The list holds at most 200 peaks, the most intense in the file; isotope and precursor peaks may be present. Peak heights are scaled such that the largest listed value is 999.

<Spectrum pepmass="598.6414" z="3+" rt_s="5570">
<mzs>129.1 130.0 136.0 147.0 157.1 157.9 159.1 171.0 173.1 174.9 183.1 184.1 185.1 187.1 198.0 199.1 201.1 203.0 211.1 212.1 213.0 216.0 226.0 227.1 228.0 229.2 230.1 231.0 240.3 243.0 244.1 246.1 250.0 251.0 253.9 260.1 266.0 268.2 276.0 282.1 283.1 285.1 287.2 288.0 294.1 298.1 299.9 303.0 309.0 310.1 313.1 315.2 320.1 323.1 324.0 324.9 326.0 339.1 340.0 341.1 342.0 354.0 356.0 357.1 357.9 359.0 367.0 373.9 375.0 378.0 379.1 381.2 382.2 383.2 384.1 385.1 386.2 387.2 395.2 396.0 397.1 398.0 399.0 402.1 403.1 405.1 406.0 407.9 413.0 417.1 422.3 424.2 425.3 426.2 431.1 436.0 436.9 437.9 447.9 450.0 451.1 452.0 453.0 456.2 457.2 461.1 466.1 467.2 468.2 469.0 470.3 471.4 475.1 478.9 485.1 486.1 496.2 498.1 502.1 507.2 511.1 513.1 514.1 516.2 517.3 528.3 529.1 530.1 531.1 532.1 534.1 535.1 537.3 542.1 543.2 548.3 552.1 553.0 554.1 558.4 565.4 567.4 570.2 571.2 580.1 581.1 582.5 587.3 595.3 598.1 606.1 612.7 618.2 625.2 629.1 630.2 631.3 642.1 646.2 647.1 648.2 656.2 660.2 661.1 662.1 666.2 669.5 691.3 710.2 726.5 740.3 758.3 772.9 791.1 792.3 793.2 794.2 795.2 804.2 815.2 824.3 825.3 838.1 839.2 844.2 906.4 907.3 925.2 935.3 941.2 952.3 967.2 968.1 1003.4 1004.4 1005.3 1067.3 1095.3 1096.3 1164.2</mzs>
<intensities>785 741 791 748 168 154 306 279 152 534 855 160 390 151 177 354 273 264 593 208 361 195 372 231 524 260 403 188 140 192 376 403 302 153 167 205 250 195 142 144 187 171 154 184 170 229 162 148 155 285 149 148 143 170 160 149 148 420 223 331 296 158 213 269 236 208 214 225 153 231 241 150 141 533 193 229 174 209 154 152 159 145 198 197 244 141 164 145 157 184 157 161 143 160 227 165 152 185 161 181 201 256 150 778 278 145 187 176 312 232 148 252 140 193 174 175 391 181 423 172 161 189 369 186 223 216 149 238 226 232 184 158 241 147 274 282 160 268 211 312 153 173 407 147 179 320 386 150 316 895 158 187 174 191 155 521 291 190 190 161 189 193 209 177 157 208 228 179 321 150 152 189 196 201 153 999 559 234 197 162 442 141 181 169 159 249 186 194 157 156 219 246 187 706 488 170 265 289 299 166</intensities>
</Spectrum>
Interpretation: SSQGATQMPLYSSPIVK [confident]
Modifications: none; Monoisotopic mass: 1792.9029 Da; Precursor error: -0.3 ppm; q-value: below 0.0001; Neutral mass: 1792.902 Da
Explained peaks: y7 at 793.2; imm(Y) at 136.0; y4 at 456.2; y1 at 147.0; y9 at 1003.4; y7 iso1 at 794.2; b2 at 174.9; y2-H2O at 228.0; y6 at 630.2; y9 iso1 at 1004.4; b16 2+ at 824.3; y9 2+ at 502.1; y2 at 246.1; b11 2+ at 582.5; y3-H2O at 341.1; y4 iso1 at 457.2; y5 at 543.2; y8 at 906.4; b6 at 532.1; b5 at 431.1; b7 at 660.2; b7-H2O at 642.1; y8 iso1 at 907.3; b5-H2O at 413.0; b3 at 303.0

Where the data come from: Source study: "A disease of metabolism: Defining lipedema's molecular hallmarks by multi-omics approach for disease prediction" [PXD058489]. Sample source (organism): Homo sapiens. Adipose tissue lysate (80 µg) separated on 10% SDS-PAGE, lane cut into eight slices, in-gel trypsin digestion, C18 ZipTip desalting; label-free LC-MS/MS on Orbitrap Fusion Lumos. Sample details: run type: fraction series; material: subcutaneous adipose tissue; fraction: gel slice 1. The protease used was trypsin. What were the spectra measured on? Orbitrap Fusion Lumos. Fragment m/z values are accurate only to about 0.5.